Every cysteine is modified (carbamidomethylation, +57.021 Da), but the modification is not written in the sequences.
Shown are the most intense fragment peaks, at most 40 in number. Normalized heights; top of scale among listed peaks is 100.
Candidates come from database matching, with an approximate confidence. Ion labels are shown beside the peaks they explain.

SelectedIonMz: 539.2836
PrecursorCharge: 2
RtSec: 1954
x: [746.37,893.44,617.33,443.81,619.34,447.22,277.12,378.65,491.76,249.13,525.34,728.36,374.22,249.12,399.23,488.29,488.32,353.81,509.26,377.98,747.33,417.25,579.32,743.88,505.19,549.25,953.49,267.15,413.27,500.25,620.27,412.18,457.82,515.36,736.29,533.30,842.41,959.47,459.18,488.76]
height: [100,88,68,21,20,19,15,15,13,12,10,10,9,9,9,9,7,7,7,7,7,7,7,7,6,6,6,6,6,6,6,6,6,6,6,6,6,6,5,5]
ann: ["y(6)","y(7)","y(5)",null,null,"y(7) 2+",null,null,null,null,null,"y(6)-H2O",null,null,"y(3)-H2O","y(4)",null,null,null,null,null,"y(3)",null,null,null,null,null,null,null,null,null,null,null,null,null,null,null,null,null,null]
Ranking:
- ALFEEAEIR, very high
Mods: none; Molecular formula: C48H76N12O16; Monoisotopic mass: 1076.5502 Da; Mass error: +2.2 ppm; Intensity explained: 54%; Backbone bonds with an ion: 5 of 8; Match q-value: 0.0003; Source protein: Chromosome partition protein Smc (smc, Q57EM4); Location: 368-376; Observed mass: 1076.553 Da

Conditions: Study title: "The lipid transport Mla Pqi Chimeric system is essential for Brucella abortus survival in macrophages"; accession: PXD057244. This one is from Brucella abortus. The sample: material: cell lysate; extract: Strep-tag affinity pull-down of MpcA (MagStrep XT beads). Cleaved with trypsin. The data come from timsTOF Pro.